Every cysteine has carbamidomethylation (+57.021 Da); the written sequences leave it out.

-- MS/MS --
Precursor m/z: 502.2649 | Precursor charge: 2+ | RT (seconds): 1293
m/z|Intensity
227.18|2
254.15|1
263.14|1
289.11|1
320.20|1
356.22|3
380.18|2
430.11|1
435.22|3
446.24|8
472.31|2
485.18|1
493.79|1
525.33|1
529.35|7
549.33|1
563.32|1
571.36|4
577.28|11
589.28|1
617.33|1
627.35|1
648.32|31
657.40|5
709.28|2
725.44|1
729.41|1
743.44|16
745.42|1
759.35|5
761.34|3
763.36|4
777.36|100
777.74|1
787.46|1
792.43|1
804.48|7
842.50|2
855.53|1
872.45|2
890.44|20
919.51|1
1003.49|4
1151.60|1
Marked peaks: y4 at 446.24; y5 at 577.28; y6 at 648.32; y7 at 777.36; y8 at 890.44; b2 at 227.18; b3 at 356.22; y7-H2O at 759.35; y7-H2O++ at 380.18
Ranked matches:
1. LLEAMGVDR | near certain
PTMs: none
Elemental formula: C42H74N12O14S
Monoisotopic mass: 1002.5168 Da
Matched intensity: 68%
Source protein: ribose-phosphate diphosphokinase (AM587_10015996, W2NRK8)
Position in protein: 172-180
Organism: Phytophthora nicotianae
Precursor neutral mass: 1002.515 Da

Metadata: The biological material was derived from Phytophthora nicotianae. Sample details: material: zoospore flagella membrane fraction; time: zoospore stage; medium: V8 liquid medium, then 2% water agar for 7 days, zoospores released in water; extract: membrane-enriched (Mem-PER), SDS-PAGE gel band in-gel tryptic digest. Digestion of the proteins employed trypsin. Data were collected on timsTOF Pro.